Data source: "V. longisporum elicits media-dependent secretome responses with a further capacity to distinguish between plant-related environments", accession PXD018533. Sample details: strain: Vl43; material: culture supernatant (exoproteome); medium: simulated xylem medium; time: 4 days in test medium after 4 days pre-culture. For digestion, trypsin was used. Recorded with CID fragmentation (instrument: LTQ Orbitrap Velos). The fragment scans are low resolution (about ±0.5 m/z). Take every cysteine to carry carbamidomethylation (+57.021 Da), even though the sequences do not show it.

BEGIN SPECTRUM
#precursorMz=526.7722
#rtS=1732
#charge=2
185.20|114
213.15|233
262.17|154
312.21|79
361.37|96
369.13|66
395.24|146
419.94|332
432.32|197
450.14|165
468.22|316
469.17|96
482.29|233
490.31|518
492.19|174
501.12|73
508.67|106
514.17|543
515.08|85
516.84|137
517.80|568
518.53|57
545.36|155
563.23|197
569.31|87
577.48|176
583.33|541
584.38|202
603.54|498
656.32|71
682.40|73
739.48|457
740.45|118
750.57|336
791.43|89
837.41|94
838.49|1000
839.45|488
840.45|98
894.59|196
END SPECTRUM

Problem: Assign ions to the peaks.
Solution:
262.17: y2
361.37: y3
490.31: y4
603.54: y5
750.57: y6
837.41: y7
894.59: y8
450.14: b5
563.23: b6
791.43: b8
432.32: b5-H2O
545.36: b6-H2O
517.80: p-H2O^2+

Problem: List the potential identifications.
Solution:
1) TGGSFIEVSR (99%)

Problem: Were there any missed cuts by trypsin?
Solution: None.